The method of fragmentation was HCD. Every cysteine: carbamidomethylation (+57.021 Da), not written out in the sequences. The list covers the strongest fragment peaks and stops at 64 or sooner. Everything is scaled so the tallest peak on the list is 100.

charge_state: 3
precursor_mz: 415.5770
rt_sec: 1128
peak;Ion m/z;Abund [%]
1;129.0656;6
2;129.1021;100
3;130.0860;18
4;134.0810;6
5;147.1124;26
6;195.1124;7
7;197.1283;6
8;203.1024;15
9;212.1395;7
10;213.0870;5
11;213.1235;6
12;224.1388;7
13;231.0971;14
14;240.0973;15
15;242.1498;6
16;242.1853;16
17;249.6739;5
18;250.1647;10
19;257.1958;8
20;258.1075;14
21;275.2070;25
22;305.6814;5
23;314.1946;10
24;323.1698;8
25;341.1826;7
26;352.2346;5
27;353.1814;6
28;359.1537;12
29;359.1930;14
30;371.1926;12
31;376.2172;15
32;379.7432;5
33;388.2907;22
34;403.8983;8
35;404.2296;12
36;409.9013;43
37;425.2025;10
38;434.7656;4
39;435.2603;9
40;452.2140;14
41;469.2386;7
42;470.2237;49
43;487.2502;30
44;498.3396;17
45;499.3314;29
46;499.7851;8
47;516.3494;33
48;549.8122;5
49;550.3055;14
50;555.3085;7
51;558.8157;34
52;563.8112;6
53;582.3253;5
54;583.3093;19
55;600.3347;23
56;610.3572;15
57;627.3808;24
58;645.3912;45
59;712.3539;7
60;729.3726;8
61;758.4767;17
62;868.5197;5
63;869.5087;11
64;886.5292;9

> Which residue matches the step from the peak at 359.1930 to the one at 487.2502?
With a residue mass of 128.0586, glutamine (Q) matches the gap of 128.0572.

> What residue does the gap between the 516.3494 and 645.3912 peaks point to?
Gap: 129.0418 | Match: glutamate (E) | Residue mass: 129.0426

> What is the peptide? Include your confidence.
KTEQLEQLKK [high]

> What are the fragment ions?
147.1124: y1
275.2070: y2
388.2907: y3
516.3494: y4
645.3912: y5
758.4767: y6
379.7432: y6++
886.5292: y7
558.8157: y9++
359.1930: b3
487.2502: b4
600.3347: b5
729.3726: b6
549.8122: b9++
129.1021: y1-H2O
130.0860: y1-NH3
257.1958: y2-H2O
498.3396: y4-H2O
250.1647: y4-NH3++
627.3808: y5-H2O
314.1946: y5-H2O++
868.5197: y7-H2O
869.5087: y7-NH3
434.7656: y7-H2O++
435.2603: y7-NH3++
550.3055: y9-NH3++
212.1395: b2-H2O
213.1235: b2-NH3
341.1826: b3-H2O
469.2386: b4-H2O
470.2237: b4-NH3
582.3253: b5-H2O
583.3093: b5-NH3
712.3539: b6-NH3
409.9013: prec-NH3+++
203.1024: internal-TE-CO
213.0870: internal-TE-H2O
231.0971: internal-TE
240.0973: internal-EQ-H2O
242.1498: internal-QL
242.1853: internal-LK
258.1075: internal-EQ
353.1814: internal-EQL-H2O
359.1537: internal-TEQ
371.1926: internal-EQL

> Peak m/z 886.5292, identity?
m/z 886.5292 is due to y7, that is, the last 7 residues (QLEQLKK), charge 1+.

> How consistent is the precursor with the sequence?
Using the theoretical m/z of 415.5785, one obtains an error of -3.6 ppm.

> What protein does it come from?
Calcium-binding and coiled-coil domain-containing protein 2 (CALCOCO2, Q13137), residues 254 to 263.

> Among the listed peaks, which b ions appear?
b3, b4, b5, b6 and b9.